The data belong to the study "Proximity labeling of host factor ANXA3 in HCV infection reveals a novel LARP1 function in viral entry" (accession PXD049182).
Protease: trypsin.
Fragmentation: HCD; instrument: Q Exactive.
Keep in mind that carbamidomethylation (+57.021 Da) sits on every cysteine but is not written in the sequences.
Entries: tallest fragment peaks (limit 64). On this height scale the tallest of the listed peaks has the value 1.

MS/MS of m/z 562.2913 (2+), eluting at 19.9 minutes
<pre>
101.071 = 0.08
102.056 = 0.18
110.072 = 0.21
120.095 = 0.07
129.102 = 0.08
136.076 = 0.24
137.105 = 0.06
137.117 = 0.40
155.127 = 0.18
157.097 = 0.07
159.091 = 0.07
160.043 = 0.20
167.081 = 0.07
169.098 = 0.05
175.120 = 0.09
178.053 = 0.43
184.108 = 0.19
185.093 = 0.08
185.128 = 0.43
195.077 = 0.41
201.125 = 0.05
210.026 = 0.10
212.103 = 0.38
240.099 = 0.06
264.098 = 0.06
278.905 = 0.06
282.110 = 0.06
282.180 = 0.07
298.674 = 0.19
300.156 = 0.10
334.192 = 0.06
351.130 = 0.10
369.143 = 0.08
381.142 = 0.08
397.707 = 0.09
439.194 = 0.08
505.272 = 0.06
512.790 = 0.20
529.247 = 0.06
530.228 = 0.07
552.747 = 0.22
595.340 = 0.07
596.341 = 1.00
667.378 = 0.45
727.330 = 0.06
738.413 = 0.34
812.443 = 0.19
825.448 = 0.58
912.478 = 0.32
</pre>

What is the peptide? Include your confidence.
NPSSAAPVQSR[Label:13C(6)15N(4)] 99%

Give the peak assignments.
596.341 y5, 825.448 y8, 667.378 y6, 185.128 y1, 195.077 b2-NH3, 212.103 b2, 738.413 y7, 912.478 y9, 184.108 a2, 298.674 y5(2+), 101.071 imm Q, 185.093 int(PS), 369.143 b4-NH3, 439.194 b5-H2O, 157.097 int(PS-CO), 167.081 int(PS-H2O), 505.272 y10(2+), 282.110 b3-NH3, 334.192 y6(2+), 169.098 int(AP)

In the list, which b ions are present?
b2.

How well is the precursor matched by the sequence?
+2.1 ppm, based on a calculated m/z of 562.2901.